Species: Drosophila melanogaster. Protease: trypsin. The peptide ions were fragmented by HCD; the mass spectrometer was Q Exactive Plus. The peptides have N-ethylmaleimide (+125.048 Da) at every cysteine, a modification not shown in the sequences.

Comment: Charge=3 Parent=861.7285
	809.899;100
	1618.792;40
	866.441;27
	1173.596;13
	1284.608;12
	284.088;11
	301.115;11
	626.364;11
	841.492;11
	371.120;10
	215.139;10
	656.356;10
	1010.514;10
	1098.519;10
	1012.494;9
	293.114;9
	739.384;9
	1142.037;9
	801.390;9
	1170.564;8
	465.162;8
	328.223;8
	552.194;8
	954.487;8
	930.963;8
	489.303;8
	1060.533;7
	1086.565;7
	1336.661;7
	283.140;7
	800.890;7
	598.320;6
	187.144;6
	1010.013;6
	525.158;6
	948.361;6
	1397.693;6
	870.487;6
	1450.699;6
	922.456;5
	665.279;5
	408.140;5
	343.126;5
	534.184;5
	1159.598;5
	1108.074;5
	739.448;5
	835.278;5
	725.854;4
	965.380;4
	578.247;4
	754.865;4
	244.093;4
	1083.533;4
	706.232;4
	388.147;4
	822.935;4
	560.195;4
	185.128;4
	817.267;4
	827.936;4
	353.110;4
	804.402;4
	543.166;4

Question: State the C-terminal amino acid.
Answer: K, that is, lysine.

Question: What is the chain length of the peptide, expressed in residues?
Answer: 23 amino acid residues.

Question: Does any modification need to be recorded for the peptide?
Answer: No, nothing to report.

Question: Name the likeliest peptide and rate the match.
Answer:
#1 GNESGDYEIPANYSSEMIHTQLK (98%)

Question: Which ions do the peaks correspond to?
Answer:
y(14)++ 809.90
y(14) 1618.79
y(15)++ 866.44
y(10) 1173.60
b(3)-NH3 284.09
b(3) 301.12
y(5) 626.36
b(4)-NH3 371.12
y(19)++ 1098.52
y(17)++ 1012.49
internal YE 293.11
y(20)++ 1142.04
y(14)-NH3++ 801.39
internal GDYE 465.16
y(16)++ 930.96
y(4) 489.30
y(9) 1086.57
y(11) 1336.66
internal PAN 283.14
y(14)-H2O++ 800.89
b(9)-NH3 948.36
y(7) 870.49
y(12) 1450.70
y(16)-NH3++ 922.46
internal DYE 408.14
y(6) 739.45
b(8)-NH3 835.28
y(12)++ 725.85
b(9) 965.38
internal NE 244.09
b(7)-NH3 706.23
b(4) 388.15
b(6) 560.20
b(6)-NH3 543.17

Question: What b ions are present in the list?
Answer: b3, b4, b6 and b9.

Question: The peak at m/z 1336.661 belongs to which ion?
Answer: Peak at m/z 1336.661, assigned y(11): the last 11 residues (YSSEMIHTQLK), charge 1+.

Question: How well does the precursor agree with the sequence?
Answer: m/z (calc) = 861.7271; error = +1.6 ppm.